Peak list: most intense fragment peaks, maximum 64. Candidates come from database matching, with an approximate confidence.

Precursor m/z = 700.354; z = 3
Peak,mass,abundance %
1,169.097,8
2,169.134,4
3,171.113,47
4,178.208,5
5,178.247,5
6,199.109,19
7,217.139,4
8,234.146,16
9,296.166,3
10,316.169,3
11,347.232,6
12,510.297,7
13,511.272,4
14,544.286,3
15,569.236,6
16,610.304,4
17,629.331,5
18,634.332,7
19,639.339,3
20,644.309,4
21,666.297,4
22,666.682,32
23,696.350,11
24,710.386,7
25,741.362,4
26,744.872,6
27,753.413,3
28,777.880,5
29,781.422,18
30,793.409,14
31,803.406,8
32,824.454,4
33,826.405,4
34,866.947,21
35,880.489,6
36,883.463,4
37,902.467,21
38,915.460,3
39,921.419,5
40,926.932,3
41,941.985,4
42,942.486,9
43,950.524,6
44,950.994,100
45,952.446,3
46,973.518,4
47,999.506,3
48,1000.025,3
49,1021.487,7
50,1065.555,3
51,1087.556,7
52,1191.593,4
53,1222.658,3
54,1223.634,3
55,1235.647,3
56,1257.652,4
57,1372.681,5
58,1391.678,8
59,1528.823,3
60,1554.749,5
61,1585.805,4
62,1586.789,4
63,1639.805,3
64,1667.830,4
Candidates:
* TPPAFGGIDGVNAVAAEYLSK plus a sodium ion in place of a proton (+21.982 Da), site not determined [high, 90%]
Protein: Uncharacterized protein (I4F81_004135, A0ACC3BV56)
Location: 243-263
Peak identities:
234.15,y2
347.23,y3
510.30,y4
639.34,y5
710.39,y6
781.42,y7
880.49,y8
1065.56,y10
1585.81,y16
793.41,y16^2
866.95,y17^2
902.47,y18^2
950.99,y19^2
999.51,y20^2
199.11,b2
296.17,b3
941.99,y19-H2O^2
942.49,y19-NH3^2
610.30,b7-H2O
1372.68,b15-NH3
171.11,a2
316.17,internal-PAF

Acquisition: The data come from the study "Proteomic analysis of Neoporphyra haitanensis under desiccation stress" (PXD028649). Sample species: Pyropia haitanensis. Recorded for this sample: material: thalli; treatment: hydrated (control). Peptides were produced with trypsin as the protease. MS/MS on Orbitrap Fusion Lumos, fragmentation by HCD.